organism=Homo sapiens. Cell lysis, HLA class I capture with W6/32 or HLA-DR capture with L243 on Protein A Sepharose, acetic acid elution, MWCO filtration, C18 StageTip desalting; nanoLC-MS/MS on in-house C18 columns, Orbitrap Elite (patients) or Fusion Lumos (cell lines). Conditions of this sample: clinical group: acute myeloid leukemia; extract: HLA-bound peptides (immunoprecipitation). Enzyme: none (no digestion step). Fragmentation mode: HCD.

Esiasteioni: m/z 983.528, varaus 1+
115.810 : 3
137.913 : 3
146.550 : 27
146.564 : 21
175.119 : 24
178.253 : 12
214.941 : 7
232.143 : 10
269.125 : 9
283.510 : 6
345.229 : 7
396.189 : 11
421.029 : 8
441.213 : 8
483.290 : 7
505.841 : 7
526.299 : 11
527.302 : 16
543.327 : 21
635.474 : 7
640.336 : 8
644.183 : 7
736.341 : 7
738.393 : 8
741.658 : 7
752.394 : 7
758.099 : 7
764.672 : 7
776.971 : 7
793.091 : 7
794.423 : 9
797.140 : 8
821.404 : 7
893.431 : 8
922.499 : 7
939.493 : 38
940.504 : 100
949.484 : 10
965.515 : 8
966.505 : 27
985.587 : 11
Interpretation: TAGPNPTLGR
Probability: 90%
Next best: none close
Modified residues: none | Calculated monoisotopic mass: 982.5196 Da | Bonds covered: 4 of 9 | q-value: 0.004 | From protein: Homeobox protein TGIF1 (TGIF1, Q15583) | Location: 274-283 | Observed mass: 982.521 Da | Order not shown by the fragments: T1-N5, P6-T7
Identified fragments: {"175.119": "y1", "232.143": "y2", "269.125": "int. GPN", "345.229": "y3", "441.213": "b5", "526.299": "y5-NH3", "543.327": "y5", "640.336": "y6-NH3", "752.394": "b8", "794.423": "y8-NH3", "965.515": "precursor-H2O", "966.505": "precursor-NH3"}